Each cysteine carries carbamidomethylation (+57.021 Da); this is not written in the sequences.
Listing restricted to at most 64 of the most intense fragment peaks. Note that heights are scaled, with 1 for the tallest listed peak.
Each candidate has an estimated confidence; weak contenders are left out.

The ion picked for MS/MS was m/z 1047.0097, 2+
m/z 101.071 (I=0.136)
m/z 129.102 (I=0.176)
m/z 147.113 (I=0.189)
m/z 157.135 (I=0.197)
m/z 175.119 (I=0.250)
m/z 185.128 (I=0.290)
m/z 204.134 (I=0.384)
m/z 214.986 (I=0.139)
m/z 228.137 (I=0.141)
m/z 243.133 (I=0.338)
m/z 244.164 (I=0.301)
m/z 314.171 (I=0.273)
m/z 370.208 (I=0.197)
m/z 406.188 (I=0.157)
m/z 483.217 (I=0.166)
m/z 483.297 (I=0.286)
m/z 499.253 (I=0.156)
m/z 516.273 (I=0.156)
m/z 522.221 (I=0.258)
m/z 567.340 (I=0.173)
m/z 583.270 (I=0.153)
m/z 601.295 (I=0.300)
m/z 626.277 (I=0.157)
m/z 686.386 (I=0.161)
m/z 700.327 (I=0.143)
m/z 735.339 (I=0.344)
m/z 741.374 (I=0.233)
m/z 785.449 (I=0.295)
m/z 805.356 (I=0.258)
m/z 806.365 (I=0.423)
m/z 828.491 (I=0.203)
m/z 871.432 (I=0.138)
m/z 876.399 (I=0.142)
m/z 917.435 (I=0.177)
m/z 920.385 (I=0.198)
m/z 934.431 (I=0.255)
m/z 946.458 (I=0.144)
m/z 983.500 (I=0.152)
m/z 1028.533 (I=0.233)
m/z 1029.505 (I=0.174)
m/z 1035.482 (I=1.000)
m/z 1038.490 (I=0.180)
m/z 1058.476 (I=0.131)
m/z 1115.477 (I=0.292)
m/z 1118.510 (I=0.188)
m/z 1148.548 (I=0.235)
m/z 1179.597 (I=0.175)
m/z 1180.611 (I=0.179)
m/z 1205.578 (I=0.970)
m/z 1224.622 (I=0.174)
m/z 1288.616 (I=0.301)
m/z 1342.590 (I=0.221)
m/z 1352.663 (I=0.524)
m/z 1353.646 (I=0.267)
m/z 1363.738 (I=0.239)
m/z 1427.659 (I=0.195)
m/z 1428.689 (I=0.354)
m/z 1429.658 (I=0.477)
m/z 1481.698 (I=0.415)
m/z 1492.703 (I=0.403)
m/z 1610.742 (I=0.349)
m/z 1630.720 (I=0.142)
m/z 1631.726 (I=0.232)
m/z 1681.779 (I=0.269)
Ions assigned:
147.113	y1 +K
522.221	y4 +DEM
735.339	y6 +NV
806.365	y7 +A
934.431	y8 +Q
1035.482	y9 +T
1148.548	y10 +I
1205.578	y11 +G
1352.663	y12 +F
1481.698	y13 +E
1610.742	y14 +E
1681.779	y15 +A
185.128	b2 +AL
483.297	b5 +INA
741.374	b7 +EE
129.102	y1-H2O
946.458	y17-NH3++
871.432	b8-NH3
157.135	a2
1038.490	prec-NH3++
101.071	Q immonium
Candidate: ALINAEEFGITQANVDEMK (0.99)
Mods: none; Molecular formula: C90H145N23O32S; Calculated mass: 2092.0147 Da; Precursor error: -4.7 ppm; Backbone bonds with an ion: 13 of 18; Termini: one end was not made by the enzyme; Residues the ladder does not order: A1-L2, I3-N4, N14-V15, D16-M18

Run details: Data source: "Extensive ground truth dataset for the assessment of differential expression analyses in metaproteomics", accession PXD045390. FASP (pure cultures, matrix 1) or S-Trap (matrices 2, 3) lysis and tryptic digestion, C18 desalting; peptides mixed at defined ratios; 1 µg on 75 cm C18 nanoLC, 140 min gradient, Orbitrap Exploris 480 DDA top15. Cleaved with trypsin. Fragment spectra were generated by HCD and measured on Orbitrap Exploris 480.